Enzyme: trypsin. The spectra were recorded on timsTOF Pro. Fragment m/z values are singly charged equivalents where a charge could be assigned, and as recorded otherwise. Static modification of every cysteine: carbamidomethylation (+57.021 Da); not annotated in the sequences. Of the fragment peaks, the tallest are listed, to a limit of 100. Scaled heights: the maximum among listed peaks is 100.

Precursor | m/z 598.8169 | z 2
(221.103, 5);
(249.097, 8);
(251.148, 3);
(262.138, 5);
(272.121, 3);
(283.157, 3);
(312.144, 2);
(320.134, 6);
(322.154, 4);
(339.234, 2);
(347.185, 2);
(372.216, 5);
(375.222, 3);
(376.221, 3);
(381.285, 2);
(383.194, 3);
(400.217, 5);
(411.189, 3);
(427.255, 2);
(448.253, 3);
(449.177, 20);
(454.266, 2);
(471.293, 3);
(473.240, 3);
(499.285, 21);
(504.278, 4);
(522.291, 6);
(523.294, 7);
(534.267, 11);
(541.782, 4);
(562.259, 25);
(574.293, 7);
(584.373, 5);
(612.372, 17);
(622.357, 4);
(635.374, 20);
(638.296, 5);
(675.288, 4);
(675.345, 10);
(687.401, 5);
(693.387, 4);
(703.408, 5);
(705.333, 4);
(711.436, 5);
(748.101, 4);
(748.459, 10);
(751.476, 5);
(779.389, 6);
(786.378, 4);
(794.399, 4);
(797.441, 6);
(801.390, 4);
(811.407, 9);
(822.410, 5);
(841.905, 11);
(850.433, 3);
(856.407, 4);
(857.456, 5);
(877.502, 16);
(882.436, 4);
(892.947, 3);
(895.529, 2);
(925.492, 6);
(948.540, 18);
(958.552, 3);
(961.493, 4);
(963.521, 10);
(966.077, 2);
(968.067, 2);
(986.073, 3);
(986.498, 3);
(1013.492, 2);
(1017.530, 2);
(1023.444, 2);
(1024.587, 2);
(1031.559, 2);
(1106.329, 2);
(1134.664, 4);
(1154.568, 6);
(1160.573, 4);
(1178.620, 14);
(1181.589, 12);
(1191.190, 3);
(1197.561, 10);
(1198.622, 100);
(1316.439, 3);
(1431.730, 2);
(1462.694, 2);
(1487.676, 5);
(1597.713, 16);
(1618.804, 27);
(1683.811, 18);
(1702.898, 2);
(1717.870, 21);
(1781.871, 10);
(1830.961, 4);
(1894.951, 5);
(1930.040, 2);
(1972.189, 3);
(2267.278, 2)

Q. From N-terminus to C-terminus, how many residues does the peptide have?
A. A total of 10 residues.

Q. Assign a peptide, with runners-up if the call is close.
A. [Gln->pyro-Glu]-QHAEILFLDK - 0.99

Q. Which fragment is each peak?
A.
221.103 → a2
249.097 → b2
262.138 → y2
320.134 → b3
375.222 → y3
427.255 → int(AEIL)
449.177 → b4
504.278 → y4-H2O
522.291 → y4
534.267 → a5
562.259 → b5
635.374 → y5
675.345 → b6
748.459 → y6
822.410 → b7
877.502 → y7
948.540 → y8

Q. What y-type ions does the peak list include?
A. y2, y3, y4, y5, y6, y7 and y8.

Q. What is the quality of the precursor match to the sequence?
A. Computed m/z 598.8191, giving -3.7 ppm error.

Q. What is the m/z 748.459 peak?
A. What appears at m/z 748.459 is y6, namely the last 6 residues (ILFLDK), charge 1+.